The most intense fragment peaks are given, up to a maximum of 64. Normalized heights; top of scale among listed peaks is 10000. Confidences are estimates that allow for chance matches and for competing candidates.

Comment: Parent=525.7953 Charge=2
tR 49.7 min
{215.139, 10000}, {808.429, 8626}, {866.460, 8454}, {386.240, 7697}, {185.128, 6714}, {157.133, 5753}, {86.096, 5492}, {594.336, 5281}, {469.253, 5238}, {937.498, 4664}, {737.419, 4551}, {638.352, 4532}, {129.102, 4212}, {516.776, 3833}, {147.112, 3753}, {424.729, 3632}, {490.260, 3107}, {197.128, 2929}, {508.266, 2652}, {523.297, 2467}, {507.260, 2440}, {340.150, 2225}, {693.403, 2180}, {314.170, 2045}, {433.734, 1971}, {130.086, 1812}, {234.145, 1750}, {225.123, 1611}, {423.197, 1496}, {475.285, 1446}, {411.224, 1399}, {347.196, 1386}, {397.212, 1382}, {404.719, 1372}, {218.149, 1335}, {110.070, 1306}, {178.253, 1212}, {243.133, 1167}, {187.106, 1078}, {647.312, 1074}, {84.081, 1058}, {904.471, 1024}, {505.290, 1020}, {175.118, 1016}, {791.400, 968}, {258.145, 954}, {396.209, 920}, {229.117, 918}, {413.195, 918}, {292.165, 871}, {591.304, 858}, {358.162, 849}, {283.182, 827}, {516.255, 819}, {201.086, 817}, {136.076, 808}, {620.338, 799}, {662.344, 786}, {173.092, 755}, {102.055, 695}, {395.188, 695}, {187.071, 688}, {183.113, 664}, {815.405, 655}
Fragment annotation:
immonium K-NH3: 84.081
immonium L/I: 86.096
immonium E: 102.055
y1-H2O+: 129.102
y1-NH3+: 130.086
immonium Y: 136.076
y1+: 147.112
a2+: 157.133
int. AE-CO: 173.092
b2+: 185.128
int. AE: 201.086
int. EV: 229.117
y2-H2O+: 258.145
int. YK: 292.165
b3+: 314.170
y3+: 347.196
y7-H2O++: 424.729
y7++: 433.734
y8++: 469.253
y4+: 475.285
y5-H2O+: 620.338
y5+: 638.352
y6+: 737.419
y7+: 866.460
b8+: 904.471
y8+: 937.498
Potential peptides:
#1 LAEVYKAEK - 0.99
PTMs: none
Formula: C48H79N11O15
Intensity explained: 48%
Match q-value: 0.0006
Precursor neutral mass: 1049.576 Da
Stretches of unproven order: A7-E8

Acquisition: Yeast (Saccharomyces cerevisiae) strains expressing HA-tagged Tom40 or a Tom40-18 variant were compared with a pdr5-deletion strain carrying the empty p426-ADH vector, four replicates each. The design likely probes proteins associated with the mitochondrial outer membrane translocase Tom40. Experimental condition: organism: Saccharomyces cerevisiae. Protease: trypsin. Peptides were fragmented with HCD.